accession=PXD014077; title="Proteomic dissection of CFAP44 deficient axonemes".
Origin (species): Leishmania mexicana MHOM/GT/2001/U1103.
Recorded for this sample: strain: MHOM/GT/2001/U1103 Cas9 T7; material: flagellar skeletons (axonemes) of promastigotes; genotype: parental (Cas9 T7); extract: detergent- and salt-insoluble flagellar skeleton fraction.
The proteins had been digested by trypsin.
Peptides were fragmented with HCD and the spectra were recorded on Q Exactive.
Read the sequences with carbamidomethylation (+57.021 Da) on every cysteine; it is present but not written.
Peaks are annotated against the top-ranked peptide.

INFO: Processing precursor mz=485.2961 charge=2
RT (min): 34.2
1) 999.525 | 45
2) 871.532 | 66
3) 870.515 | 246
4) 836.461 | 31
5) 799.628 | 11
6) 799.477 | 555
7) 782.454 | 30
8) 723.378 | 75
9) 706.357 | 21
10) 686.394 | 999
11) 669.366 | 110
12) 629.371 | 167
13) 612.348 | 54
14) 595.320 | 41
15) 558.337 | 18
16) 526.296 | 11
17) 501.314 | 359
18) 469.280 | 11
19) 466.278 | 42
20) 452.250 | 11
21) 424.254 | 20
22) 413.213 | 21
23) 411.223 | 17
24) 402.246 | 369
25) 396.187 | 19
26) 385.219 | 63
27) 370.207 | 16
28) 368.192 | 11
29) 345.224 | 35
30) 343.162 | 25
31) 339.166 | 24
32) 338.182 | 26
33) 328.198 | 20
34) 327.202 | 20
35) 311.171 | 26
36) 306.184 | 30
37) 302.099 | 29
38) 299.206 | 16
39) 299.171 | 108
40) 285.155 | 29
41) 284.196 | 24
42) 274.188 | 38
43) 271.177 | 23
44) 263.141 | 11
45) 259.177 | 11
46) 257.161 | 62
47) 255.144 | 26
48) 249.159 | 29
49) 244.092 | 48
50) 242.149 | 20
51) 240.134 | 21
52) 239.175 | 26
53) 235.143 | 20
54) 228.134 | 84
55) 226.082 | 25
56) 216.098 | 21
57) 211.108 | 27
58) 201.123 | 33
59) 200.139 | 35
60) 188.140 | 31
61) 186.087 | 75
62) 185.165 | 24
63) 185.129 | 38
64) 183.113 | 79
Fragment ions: 274.188 [y_2 +VR] | 345.224 [y_3 +A] | 402.246 [y_4 +G] | 501.314 [y_5 +V] | 629.371 [y_6 +Q] | 686.394 [y_7 +G] | 799.477 [y_8 +L] | 870.515 [y_9 +A] | 284.196 [b_3 +VAL] | 469.280 [b_5 +GQ] | 257.161 [y_2-17] | 328.198 [y_3-17] | 385.219 [y_4-17] | 612.348 [y_6-17] | 669.366 [y_7-17] | 782.454 [y_8-17] | 452.250 [b_5-17] | 185.129 [internal AL] | 186.087 [internal GQ] | 242.149 [internal ALG] | 285.155 [internal GQV] | 299.171 [internal LGQ] | 327.202 [internal VGAV] | 370.207 [internal ALGQ]
Best match: VALGQVGAVR [99%]
Molecular formula: C42H76N14O12
Theoretical neutral mass: 968.5767 Da
Error: +1.0 ppm
Explained intensity: 74%
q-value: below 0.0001
Taxon: Leishmania mexicana
Precursor neutral mass: 968.578 Da
Further peaks fit a co-eluting peptide: LNEVYIQEYRK, charge 3, m/z 485.59; its peaks: 228.134 [b_2] | 466.278 [y_3] | 595.320 [y_4] | 723.378 [y_5] | 836.461 [y_6] | 999.525 [y_7]